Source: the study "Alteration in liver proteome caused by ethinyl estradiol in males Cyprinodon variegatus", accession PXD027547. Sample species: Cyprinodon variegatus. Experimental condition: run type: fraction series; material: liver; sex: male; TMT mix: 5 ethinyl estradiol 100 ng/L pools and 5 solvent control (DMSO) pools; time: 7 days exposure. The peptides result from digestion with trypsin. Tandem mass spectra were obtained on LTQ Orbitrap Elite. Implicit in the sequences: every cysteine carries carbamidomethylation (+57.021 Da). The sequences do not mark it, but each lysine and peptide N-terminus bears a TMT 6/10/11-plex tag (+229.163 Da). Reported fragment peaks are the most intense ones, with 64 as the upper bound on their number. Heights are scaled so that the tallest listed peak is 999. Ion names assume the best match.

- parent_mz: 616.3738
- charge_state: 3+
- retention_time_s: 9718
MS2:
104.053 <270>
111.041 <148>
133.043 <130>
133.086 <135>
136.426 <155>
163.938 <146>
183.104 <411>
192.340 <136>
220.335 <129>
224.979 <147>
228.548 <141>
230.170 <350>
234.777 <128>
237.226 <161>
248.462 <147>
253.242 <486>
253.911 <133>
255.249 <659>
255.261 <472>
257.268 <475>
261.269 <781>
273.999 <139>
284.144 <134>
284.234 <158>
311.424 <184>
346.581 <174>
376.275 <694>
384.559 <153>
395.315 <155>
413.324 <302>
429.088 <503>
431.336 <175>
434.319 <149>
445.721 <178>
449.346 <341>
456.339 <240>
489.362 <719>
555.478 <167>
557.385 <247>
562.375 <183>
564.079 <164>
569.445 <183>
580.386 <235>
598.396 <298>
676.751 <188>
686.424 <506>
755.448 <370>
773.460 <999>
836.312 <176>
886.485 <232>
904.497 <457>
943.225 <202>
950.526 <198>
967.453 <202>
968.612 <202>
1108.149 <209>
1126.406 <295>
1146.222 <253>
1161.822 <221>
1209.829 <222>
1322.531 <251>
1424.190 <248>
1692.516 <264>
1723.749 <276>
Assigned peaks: 104.053 is imm(M) | 230.170 is tag ion | 376.275 is y1 | 456.339 is b2 | 489.362 is y2 | 557.385 is b3 | 686.424 is b4 | 755.448 is b5-H2O | 773.460 is b5 | 886.485 is b6-H2O | 904.497 is b6
Shortlist:
1. ILTESMVQNLIK (confidence 99%)
Modified residues: only the fixed ones
Mass error: -0.4 ppm
Matched intensity: 29%
Backbone bonds with an ion: 7 of 11
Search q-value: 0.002
Neutral mass: 1846.100 Da
Residues the ladder does not order: I1-L2, V7-L10